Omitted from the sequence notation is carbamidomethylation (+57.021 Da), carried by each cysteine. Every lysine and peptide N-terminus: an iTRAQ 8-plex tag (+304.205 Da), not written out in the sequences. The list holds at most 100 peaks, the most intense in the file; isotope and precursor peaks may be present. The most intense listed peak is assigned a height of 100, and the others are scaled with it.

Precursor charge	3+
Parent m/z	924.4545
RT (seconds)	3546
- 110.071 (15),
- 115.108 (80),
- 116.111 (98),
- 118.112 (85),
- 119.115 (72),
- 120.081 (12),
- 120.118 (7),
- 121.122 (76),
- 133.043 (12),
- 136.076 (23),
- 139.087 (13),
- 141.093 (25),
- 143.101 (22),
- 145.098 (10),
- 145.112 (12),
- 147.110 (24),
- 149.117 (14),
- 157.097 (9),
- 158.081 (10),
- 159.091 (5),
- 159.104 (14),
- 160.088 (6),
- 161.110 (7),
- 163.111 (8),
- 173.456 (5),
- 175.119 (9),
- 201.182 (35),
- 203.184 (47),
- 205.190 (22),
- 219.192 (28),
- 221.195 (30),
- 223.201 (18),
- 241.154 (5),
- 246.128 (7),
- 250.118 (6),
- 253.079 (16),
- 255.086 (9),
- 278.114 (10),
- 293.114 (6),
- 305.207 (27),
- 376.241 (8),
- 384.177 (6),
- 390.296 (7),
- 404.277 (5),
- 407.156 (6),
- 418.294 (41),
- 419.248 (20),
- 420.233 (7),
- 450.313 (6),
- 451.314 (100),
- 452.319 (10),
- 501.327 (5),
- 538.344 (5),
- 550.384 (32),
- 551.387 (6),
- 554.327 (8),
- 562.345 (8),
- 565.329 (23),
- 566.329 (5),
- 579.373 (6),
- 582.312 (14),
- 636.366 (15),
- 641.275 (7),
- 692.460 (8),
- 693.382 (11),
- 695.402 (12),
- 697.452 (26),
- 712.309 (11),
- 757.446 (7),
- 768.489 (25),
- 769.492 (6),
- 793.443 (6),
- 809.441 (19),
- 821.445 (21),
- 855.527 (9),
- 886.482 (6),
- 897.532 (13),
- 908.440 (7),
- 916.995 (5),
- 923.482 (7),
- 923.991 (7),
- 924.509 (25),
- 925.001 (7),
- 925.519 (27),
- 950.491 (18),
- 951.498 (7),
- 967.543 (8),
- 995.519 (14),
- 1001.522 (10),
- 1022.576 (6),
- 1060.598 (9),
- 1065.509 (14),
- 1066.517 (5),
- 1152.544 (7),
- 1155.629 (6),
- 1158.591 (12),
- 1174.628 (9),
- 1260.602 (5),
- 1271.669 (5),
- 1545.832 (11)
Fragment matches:
- y1+ +K, 451.314
- y2+ +V, 550.384
- y3+ +F, 697.452
- y4+ +A, 768.489
- y5+ +E, 897.532
- y6+ +Y, 1060.598
- y7+ +N, 1174.628
- b1+ +L, 418.294
- b2+ +M(ox), 565.329
- b3+ +A, 636.366
- b4+ +G, 693.382
- b5+ +Q, 821.445
- b6+ +E, 950.491
- b7+ +D, 1065.509
- b8+ +S, 1152.544
- y4-NH3++, 376.241
- b2-CH4SO+, 501.327
- b5-CH4SO+, 757.446
- b7-CH4SO+, 1001.522
- b10-CH4SO+, 1260.602
- a1+, 390.296
- int(NYE), 407.156
- immonium C(cam), 133.043
- immonium Y, 136.076
- reporter ion, 115.108
- reporter ion, 116.111
- reporter ion, 118.112
- reporter ion, 119.115
- reporter ion, 120.118
- reporter ion, 121.122
- y1+ M+1, 452.319
- y2+ M+1, 551.387
- b2+ M+1, 566.329
- y4+ M+1, 769.492
- b6+ M+1, 951.498
- b7+ M+1, 1066.517
Putative peptide: LM(ox)AGQEDSN(deam)GCINYEAFVK 70% / LM(ox)AGQEDSNGCINYEAFVK with an M+1 precursor 25%
Either deamidation, or the instrument picked a heavier isotope.
Measured neutral mass: 2770.342 Da

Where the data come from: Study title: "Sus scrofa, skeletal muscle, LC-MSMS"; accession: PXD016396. Sample origin: Sus scrofa domesticus. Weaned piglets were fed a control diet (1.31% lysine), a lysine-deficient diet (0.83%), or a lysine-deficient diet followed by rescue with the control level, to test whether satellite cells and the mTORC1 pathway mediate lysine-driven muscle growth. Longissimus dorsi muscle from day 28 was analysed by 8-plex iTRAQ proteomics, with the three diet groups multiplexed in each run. Sample details: run type: fraction series; strain: Duroc x Landrace x Large White crossbred; material: longissimus dorsi skeletal muscle; multiplexed diets: control (1.31% lysine), lysine deficiency (0.83% lysine), lysine rescue, pooled reference; fraction: 10. The proteins underwent trypsin digestion. For these measurements the instrument was Orbitrap Fusion and fragmentation was done by HCD.